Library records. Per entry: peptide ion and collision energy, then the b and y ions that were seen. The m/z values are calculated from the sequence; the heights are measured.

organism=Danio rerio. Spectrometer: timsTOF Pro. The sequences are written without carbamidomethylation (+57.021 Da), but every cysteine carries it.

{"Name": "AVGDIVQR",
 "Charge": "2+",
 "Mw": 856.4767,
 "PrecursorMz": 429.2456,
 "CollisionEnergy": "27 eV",
 "productMz": [303.178,402.246,515.330,630.357,687.378,786.447],
 "abundance": [111,505,1000,424,959,121],
 "label": ["y2","y3","y4","y5","y6","y7"]}

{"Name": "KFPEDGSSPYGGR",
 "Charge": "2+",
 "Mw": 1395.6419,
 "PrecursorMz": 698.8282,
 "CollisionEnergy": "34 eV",
 "productMz": [276.171,502.266,549.278,617.293,636.310,723.342,780.363,848.378,895.390,1024.433,1121.486],
 "abundance": [523,477,773,568,250,273,773,795,227,545,1000],
 "label": ["b2","b4","y5","b5","y6","y7","y8","b8","y9","y10","y11"]}

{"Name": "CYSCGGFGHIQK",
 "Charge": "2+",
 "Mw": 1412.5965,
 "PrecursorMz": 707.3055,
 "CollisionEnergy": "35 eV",
 "productMz": [275.171,324.101,388.255,411.133,525.314,571.164,582.336,628.185,685.207,729.404,786.426,832.275,843.447,889.297,1003.478,1026.356,1090.510,1139.440,1253.573,1267.498],
 "abundance": [202,643,756,807,378,46,332,38,38,302,399,84,1000,101,521,210,395,97,55,97],
 "label": ["y2","b2","y3","b3","y4","b4","y5","b5","b6","y6","y7","b7","y8","b8","y9","b9","y10","b10","y11","b11"]}

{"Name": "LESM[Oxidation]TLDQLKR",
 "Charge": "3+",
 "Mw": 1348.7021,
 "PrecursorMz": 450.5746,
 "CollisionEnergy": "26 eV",
 "productMz": [243.134,272.682,303.214,330.166,330.195,386.737,416.298,437.261,477.201,510.779,544.357,554.295,578.249,588.302,618.816,659.383,691.333,772.468,873.515],
 "abundance": [38,209,167,278,407,236,224,224,38,221,441,604,152,175,152,1000,129,498,422],
 "label": ["b2","y4++","y2","b3","y5++","y6++","y3","y7++","b4","y8++","y4","y9++","b5","b10++","y10++","y5","b6","y6","y7"]}

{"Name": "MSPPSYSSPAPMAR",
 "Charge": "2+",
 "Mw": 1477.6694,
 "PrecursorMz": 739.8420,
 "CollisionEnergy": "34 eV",
 "productMz": [377.197,413.185,474.249,500.217,642.339,663.281,729.371,816.403,979.467,1066.499,1163.551,1260.604],
 "abundance": [481,380,468,797,165,418,316,1000,481,557,392,127],
 "label": ["y3","b4","y4","b5","y6","b6","y7","y8","y9","y10","y11","y12"]}

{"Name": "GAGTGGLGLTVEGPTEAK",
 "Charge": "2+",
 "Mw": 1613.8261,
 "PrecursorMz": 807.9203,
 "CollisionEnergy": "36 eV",
 "productMz": [287.135,344.156,347.193,514.262,545.293,571.283,602.314,684.367,731.357,785.415,830.425,884.484,931.473,1013.526,1044.557,1070.548,1101.579,1328.706],
 "abundance": [850,467,433,633,700,717,733,1000,600,733,500,167,700,867,150,333,483,167],
 "label": ["b4","b5","y3","b7","y5","b8","y6","b9","y7","b10","y8","b11","y9","b12","y10","b13","y11","y14"]}

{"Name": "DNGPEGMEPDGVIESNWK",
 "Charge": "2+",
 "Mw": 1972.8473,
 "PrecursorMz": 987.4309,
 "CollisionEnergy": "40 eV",
 "productMz": [287.099,333.192,384.151,447.235,513.194,534.267,570.215,663.310,701.256,776.394,830.299,875.462,927.351,932.484,1042.378,1099.400,1144.563,1198.468,1273.606,1311.552,1440.595,1527.627],
 "abundance": [132,434,434,487,658,342,763,763,579,250,1000,118,566,487,395,118,250,276,250,132,382,329],
 "label": ["b3","y2","b4","y3","b5","y4","b6","y5","b7","y6","b8","y7","b9","y8","b10","b11","y10","b12","y11","b13","b14","b15"]}

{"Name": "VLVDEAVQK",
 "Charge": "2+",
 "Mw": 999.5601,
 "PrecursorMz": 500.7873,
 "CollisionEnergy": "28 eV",
 "productMz": [213.160,275.171,312.228,374.240,427.255,445.277,556.298,574.320,627.335,689.346,788.415,901.499],
 "abundance": [112,23,104,172,57,227,117,354,89,1000,995,258],
 "label": ["b2","y2","b3","y3","b4","y4","b5","y5","b6","y6","y7","y8"]}

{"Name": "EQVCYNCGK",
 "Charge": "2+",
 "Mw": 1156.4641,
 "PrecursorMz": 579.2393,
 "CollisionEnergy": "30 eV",
 "productMz": [364.165,478.208,641.271,801.302,900.370,1028.429],
 "abundance": [600,586,147,427,427,1000],
 "label": ["y3","y4","y5","y6","y7","y8"]}

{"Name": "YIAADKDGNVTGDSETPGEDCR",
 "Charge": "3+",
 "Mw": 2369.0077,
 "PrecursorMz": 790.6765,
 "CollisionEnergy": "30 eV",
 "productMz": [277.155,335.150,348.192,367.150,417.674,417.703,419.229,450.177,474.725,524.259,534.256,574.783,611.736,636.241,660.807,662.260,662.351,733.293,768.844,819.368,834.341,834.399,867.894,948.442,960.927,963.384,976.400,1047.438,1047.510,1103.979,1148.558,1222.464],
 "abundance": [621,126,211,568,200,800,610,200,316,232,326,1000,631,484,516,832,537,421,358,579,421,316,105,253,200,211,432,253,116,126,326,95],
 "label": ["b2","y2","b3","y6++","y7++","b8++","b4","y3","b9++","b10++","b5","b11++","y11++","y5","b13++","y12++","b6","y6","b15++","b16++","y7","b8","b17++","b9","b19++","y8","y18++","y20++","b10","y21++","b11","y11"]}